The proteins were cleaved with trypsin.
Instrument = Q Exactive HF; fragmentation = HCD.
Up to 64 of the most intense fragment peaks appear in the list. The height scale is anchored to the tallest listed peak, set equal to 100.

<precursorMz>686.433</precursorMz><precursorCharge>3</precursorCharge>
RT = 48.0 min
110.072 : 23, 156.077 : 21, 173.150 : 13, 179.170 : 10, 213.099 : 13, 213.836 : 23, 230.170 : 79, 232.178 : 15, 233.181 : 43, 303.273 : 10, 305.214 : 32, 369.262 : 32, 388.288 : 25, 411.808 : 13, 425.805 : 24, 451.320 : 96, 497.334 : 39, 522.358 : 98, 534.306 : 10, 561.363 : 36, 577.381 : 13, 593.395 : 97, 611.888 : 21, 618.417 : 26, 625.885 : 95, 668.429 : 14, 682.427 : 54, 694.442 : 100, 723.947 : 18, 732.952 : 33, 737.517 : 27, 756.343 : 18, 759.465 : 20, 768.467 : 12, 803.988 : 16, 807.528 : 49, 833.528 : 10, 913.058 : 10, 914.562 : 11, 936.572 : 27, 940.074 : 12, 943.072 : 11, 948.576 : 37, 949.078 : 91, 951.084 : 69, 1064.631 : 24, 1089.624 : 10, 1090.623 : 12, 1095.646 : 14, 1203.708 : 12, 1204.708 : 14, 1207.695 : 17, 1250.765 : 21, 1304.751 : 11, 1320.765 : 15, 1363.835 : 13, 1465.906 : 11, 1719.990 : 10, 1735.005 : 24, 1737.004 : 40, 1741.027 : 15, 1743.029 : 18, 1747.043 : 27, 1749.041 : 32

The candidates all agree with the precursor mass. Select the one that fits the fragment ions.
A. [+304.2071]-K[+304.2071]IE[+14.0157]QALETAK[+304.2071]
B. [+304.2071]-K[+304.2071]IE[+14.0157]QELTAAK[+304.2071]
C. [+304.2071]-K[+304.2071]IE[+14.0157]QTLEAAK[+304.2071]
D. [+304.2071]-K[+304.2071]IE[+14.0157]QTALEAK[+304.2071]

B, i.e. [+304.2071]-K[+304.2071]IE[+14.0157]QELTAAK[+304.2071]. Matched b and y ions by option: 13 for A, 21 for B, 17 for C and 14 for D.

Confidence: 90%
Assignments: tag ion at 305.214; b1 2+ at 369.262; b2 2+ at 425.805; y1 at 451.320; b3 2+ at 497.334; y2 at 522.358; b4 2+ at 561.363; y3 at 593.395; b5 2+ at 625.885; b6 2+ at 682.427; y4 at 694.442; b7-H2O 2+ at 723.947; b7 2+ at 732.952; b1 at 737.517; b8-H2O 2+ at 759.465; b8 2+ at 768.467; b9 2+ at 803.988; y5 at 807.528; y6 at 936.572; y7 at 1064.631; y8 at 1207.695; b5 at 1250.765; y9 at 1320.765; b6 at 1363.835